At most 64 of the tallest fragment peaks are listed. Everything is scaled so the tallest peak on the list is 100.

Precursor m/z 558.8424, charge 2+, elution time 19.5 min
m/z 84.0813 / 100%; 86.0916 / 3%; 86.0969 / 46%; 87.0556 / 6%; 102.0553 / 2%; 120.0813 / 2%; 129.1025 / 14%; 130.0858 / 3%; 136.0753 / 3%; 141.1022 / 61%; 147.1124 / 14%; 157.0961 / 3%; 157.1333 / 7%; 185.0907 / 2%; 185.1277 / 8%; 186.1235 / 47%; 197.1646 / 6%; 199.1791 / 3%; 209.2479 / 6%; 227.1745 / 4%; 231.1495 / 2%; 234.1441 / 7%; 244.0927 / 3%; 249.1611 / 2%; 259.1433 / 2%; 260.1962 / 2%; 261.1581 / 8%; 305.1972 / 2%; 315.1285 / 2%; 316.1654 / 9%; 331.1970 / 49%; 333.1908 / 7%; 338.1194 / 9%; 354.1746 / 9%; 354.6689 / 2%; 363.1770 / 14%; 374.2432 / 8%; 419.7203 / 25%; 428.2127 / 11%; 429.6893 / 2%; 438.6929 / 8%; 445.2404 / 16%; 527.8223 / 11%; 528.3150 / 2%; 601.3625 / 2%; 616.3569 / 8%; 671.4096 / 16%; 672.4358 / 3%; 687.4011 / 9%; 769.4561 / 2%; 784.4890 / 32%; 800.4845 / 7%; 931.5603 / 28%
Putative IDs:
1. K(cam)FLILNPSK, probability 75%
2. (cam)-KFLILNPSK, probability 15%
Protein: Serine/threonine-protein kinase MARK2 (MARK2, Q7KZI7)
Location: 283-291
Organism: Homo sapiens
Neutral mass: 1115.670 Da
Assigned peaks, taking the likeliest candidate:
- imm. K-NH3, 84.0813
- imm. L/I, 86.0969
- imm. N, 87.0556
- imm. F, 120.0813
- y(1)-H2O, 129.1025
- y(1)-NH3, 130.0858
- y(1), 147.1124
- y(2), 234.1441
- a(2), 305.1972
- b(2)-NH3, 316.1654
- y(3), 331.1970
- b(2), 333.1908
- int(FLI), 374.2432
- y(4)-NH3, 428.2127
- y(4), 445.2404
- y(6), 671.4096
- b(5), 672.4358
- b(6)-NH3, 769.4561
- y(7), 784.4890
- y(8), 931.5603

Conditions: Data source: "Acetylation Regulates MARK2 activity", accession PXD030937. organism=Homo sapiens. Sample details: strain: 293A; material: immunopurified MARK2 gel band from transfected cells; genotype: MARK2-K82R (kinase inactive) overexpression. The sample was digested using trypsin. Instrument: Q Exactive HF (fragmentation by HCD).